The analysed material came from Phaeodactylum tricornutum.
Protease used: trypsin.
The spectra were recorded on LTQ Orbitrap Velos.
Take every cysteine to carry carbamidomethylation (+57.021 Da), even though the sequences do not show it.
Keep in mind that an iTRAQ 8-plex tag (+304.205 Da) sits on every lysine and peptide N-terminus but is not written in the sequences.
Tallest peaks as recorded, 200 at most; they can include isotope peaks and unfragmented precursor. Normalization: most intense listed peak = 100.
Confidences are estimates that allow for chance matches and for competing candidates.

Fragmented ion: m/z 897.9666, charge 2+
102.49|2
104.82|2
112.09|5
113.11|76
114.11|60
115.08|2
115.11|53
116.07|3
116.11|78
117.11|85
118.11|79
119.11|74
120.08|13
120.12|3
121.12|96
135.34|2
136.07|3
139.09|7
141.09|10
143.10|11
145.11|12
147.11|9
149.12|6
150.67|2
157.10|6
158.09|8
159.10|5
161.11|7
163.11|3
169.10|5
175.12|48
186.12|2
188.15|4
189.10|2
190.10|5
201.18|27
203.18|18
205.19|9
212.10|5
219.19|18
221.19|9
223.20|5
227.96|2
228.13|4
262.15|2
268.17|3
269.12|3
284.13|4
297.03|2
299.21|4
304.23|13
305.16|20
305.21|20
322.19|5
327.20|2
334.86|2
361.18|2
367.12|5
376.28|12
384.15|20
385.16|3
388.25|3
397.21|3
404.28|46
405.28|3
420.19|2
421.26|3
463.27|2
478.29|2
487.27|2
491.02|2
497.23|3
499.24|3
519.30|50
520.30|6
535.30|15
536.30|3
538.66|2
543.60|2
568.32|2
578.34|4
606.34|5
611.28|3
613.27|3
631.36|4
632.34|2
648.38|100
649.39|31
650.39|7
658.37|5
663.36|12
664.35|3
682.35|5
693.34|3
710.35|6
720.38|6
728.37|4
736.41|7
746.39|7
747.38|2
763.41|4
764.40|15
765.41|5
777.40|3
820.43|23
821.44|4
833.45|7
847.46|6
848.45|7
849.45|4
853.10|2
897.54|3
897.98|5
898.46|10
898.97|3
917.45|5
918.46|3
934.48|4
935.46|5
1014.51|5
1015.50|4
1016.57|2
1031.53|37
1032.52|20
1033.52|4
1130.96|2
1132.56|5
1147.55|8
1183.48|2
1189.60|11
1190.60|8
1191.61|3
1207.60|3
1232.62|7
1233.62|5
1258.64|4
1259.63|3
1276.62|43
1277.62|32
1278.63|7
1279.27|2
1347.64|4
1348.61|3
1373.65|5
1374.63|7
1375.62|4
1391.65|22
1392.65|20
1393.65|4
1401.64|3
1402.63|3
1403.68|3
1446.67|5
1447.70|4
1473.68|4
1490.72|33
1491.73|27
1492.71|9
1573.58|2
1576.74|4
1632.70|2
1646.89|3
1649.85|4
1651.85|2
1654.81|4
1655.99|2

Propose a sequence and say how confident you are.
- VDSGTPNGDLGGVFR	0.99

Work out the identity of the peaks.
648.38 [y6]; 121.12 [reporter]; 117.11 [reporter]; 118.11 [reporter]; 116.11 [reporter]; 113.11 [reporter]; 119.11 [reporter]; 114.11 [reporter]; 115.11 [reporter]; 519.30 [b2]; 175.12 [y1]; 404.28 [b1]; 1276.62 [y13]; 1031.53 [y10]; 1277.62 [y13 isotope]; 649.39 [y6 isotope]; 820.43 [y8]; 1391.65 [y14]; 384.15 [int. PNGD]; 305.16 [y2-NH3]; 1392.65 [y14 isotope]; 1032.52 [y10 isotope]; 764.40 [b5]; 535.30 [y5]; 376.28 [a1]; 663.36 [b4]; 1189.60 [y12]; 158.09 [y1-NH3]; 1190.60 [y12 isotope]; 1147.55 [b9]; 650.39 [y6 2nd isotope]; 1278.63 [y13 2nd isotope]; 746.39 [b5-H2O]; 1374.63 [y14-NH3]; 157.10 [int. GV]; 520.30 [b2 isotope]; 322.19 [y2]; 212.10 [int. PN]; 606.34 [b3]; 1014.51 [b8-H2O]; 917.45 [y9-NH3]; 112.09 [imm R-NH3]; 1373.65 [y14-H2O]; 765.41 [b5 isotope]; 1132.56 [y11]; 821.44 [y8 isotope]; 763.41 [y7]; 578.34 [a3]; 228.13 [int. LGG]; 1258.64 [y13-H2O]; 934.48 [y9]; 631.36 [y6-NH3]; 1015.50 [b8-H2O isotope]; 1393.65 [y14 2nd isotope]; 269.12 [int. PNG]; 385.16 [int. PNGD isotope]; 421.26 [y3]; 120.12 [reporter]; 918.46 [y9-NH3 isotope]; 536.30 [y5 isotope]; 1259.63 [y13-H2O isotope]; 1191.61 [y12 2nd isotope]; 405.28 [b1 isotope]; 361.18 [int. GGVF]

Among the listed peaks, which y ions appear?
y1, y2, y3, y5, y6, y7, y8, y9, y10, y11, y12, y13 and y14.

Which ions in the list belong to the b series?
b1, b2, b3, b4, b5 and b9.

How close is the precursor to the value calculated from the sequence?
Theoretical m/z = 897.9680, thus error = -1.6 ppm.